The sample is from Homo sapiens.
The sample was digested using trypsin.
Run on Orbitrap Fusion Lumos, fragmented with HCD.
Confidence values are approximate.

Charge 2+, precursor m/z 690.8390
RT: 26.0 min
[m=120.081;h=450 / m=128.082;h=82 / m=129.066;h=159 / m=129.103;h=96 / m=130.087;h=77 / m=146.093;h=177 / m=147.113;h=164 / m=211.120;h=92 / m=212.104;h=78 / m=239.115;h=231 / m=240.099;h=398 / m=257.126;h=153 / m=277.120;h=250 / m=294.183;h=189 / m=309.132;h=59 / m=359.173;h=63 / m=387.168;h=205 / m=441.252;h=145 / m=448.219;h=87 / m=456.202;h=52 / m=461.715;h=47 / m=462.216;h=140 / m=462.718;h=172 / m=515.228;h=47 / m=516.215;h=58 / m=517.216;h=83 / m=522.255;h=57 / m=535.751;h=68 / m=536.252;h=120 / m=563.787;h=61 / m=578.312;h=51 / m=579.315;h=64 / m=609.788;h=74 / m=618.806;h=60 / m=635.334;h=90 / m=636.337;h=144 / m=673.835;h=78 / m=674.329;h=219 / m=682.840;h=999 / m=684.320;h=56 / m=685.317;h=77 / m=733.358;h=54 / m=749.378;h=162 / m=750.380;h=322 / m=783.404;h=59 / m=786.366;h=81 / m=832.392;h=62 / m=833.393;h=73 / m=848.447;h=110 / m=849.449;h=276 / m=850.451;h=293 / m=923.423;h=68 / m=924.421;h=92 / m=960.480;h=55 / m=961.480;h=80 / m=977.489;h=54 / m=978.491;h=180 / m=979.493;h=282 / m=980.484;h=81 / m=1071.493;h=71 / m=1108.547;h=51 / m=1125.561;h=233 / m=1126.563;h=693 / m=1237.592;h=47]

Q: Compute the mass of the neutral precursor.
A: 1379.663 Da. Working: subtract the proton mass 1.00728 from the m/z, then multiply by 2.

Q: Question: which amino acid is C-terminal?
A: Residue: lysine (K).

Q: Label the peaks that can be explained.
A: 147.11 (y1), 294.18 (y2), 441.25 (y3), 578.31 (y4), 635.33 (y5), 749.38 (y6), 848.45 (y7), 977.49 (y8), 257.13 (b2), 129.10 (y1-H2O), 130.09 (y1-NH3), 239.12 (b2-H2O), 240.10 (b2-NH3), 387.17 (b3-NH3), 515.23 (b4-H2O), 516.22 (b4-NH3), 461.72 (b8-H2O++), 309.13 (int. NGH), 456.20 (int. NGHF), 120.08 (imm F)

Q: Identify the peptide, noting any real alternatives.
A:
1) QQFEVNGHFFK (0.99)

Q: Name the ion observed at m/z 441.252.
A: Peak at m/z 441.252, assigned y3: the last 3 residues (FFK), charge 1+.

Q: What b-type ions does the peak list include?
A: b2.